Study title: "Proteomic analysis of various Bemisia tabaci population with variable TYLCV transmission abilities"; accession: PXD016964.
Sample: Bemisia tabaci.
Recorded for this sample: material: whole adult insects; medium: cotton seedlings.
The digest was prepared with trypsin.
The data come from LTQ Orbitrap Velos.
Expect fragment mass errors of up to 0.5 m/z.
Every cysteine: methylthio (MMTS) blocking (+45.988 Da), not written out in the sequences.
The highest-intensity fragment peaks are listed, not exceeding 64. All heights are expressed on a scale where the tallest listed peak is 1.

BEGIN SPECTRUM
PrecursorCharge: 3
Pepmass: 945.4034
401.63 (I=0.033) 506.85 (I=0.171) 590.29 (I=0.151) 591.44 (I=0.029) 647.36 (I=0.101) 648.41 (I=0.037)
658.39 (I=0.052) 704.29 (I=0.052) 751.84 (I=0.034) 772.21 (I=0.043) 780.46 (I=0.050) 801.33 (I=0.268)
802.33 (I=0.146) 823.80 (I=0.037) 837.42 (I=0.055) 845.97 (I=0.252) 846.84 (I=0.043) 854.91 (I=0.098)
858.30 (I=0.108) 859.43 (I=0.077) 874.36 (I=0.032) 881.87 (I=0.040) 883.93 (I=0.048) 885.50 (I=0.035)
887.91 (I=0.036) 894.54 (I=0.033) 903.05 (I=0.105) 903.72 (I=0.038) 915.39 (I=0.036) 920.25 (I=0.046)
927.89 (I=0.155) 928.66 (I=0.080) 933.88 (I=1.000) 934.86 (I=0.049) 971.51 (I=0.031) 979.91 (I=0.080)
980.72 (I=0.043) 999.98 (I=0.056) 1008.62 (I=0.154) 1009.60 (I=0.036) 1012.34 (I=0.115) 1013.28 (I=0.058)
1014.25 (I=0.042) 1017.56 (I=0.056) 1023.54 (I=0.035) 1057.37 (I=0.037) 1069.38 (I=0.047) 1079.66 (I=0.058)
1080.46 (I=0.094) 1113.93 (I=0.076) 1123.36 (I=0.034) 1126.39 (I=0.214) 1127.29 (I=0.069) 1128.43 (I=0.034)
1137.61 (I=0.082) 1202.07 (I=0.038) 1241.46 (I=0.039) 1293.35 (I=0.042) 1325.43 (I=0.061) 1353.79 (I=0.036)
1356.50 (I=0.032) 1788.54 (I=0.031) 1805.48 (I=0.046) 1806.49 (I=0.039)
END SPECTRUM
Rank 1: QGGGGGFDNFHNSGFNDGGPGGPGGPGGFGR
Conf.: firm
Mods: none
Monoisotopic mass: 2833.1978 Da
Mass error: -3.3 ppm
Explained intensity: 56%
Protein match: RRM domain-containing protein (BEMITA_LOCUS12562, A0A9P0AN00)
Observed mass: 2833.188 Da
Residues whose order the peaks leave open: G2-F7, N9-N12, F15-N16, P26-R31
Assignments: 590.29 is y6+, 647.36 is y7+, 704.29 is y8+, 801.33 is y9+, 858.30 is y10+, 915.39 is y11+, 1012.34 is y12+, 506.85 is y12++, 1069.38 is y13+, 1126.39 is y14+, 1241.46 is y15+, 751.84 is y17++, 780.46 is y18++, 823.80 is y19++, 1080.46 is y23++, 1137.61 is y24++, 1353.79 is y30++, 854.91 is b17++, 1017.56 is b22++, 772.21 is b9-H2O+, 920.25 is b10-NH3+, 874.36 is b18-H2O++, 979.91 is b21-H2O++, 1008.62 is b22-H2O++, 1113.93 is b25-H2O++, 845.97 is b17-H2O++ or y27+++, 903.05 is b19-H2O++ or y30+++, 591.44 is y6+ isotope, 648.41 is y7+ isotope, 802.33 is y9+ isotope, 859.43 is y10+ isotope, 1013.28 is y12+ isotope, 1127.29 is y14+ isotope